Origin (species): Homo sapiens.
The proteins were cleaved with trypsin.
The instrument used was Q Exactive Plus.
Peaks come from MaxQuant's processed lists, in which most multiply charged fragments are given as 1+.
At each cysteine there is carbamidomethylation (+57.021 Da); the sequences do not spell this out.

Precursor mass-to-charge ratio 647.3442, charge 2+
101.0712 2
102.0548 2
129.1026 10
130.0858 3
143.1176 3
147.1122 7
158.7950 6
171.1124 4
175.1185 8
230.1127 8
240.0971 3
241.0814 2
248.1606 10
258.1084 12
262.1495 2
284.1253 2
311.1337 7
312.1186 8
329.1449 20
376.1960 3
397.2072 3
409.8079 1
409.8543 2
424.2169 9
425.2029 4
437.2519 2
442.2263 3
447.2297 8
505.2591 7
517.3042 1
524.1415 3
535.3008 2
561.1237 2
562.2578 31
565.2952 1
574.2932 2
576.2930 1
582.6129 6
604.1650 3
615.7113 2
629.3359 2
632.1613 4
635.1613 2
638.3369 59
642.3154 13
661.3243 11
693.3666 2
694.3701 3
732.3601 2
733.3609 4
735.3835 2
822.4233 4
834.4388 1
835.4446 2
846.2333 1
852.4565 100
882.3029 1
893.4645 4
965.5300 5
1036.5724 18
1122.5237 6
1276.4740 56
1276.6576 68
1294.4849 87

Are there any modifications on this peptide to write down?
None to report.

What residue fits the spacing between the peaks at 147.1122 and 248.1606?
The step is 101.0484; threonine (T) has residue mass 101.0477 and matches it.

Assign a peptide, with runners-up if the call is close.
QEALPLHQETK - high

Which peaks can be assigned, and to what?
101.0712 [a1], 102.0548 [immonium E], 129.1026 [y1-H2O], 130.0858 [y1-NH3], 147.1122 [y1], 230.1127 [a2], 240.0971 [b2-H2O], 241.0814 [b2-NH3], 248.1606 [y2], 258.1084 [b2], 311.1337 [b3-H2O], 312.1186 [b3-NH3], 329.1449 [b3], 424.2169 [b4-H2O], 425.2029 [b4-NH3], 442.2263 [b4], 505.2591 [y4], 565.2952 [b10-H2O^2+], 574.2932 [b10^2+], 638.3369 [parent-H2O^2+], 642.3154 [y5], 834.4388 [y7-H2O], 835.4446 [y7-NH3], 852.4565 [y7], 965.5300 [y8], 1036.5724 [y9]

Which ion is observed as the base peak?
The signal at m/z 852.4565 corresponds to y7, namely the last 7 residues (PLHQETK), charge 1+.

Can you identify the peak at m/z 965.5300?
That's y8 at m/z 965.5300, in other words the last 8 residues (LPLHQETK), charge 1+.

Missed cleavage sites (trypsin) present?
None present.

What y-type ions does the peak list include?
y1, y2, y4, y5, y7, y8 and y9.